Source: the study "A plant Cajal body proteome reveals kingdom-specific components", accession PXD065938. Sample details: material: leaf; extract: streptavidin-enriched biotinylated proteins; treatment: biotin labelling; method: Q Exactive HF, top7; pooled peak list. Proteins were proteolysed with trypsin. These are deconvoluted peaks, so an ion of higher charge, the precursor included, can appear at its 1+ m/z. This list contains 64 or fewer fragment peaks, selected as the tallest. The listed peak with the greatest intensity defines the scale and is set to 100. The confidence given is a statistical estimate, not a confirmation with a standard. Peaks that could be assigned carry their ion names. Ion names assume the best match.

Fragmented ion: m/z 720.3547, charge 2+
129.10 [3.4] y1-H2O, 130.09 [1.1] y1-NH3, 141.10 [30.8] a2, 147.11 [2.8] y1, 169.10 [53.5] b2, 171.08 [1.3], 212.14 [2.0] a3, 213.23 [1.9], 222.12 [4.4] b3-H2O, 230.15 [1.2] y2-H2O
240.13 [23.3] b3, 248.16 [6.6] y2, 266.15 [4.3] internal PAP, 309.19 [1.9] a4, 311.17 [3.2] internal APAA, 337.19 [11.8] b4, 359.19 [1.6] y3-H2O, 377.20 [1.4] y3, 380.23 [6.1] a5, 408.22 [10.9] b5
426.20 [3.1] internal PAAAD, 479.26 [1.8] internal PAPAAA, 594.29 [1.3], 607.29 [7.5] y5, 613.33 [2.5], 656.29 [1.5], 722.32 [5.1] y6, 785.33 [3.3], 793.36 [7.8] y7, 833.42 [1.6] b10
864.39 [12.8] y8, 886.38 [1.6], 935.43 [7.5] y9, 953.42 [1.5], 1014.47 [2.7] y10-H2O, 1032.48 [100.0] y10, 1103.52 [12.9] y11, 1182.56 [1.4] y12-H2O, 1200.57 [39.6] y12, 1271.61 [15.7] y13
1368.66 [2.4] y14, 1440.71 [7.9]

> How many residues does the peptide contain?
Residues: 15.

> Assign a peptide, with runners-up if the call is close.
APAPAPAAADTEETK
P(correct): 99%

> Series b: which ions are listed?
b2, b3, b4, b5 and b10.

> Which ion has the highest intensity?
mz=1032.48; ion=y10; description=the last 10 residues (PAAADTEETK), charge 1+

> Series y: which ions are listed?
y1, y2, y3, y5, y6, y7, y8, y9, y10, y11, y12, y13 and y14.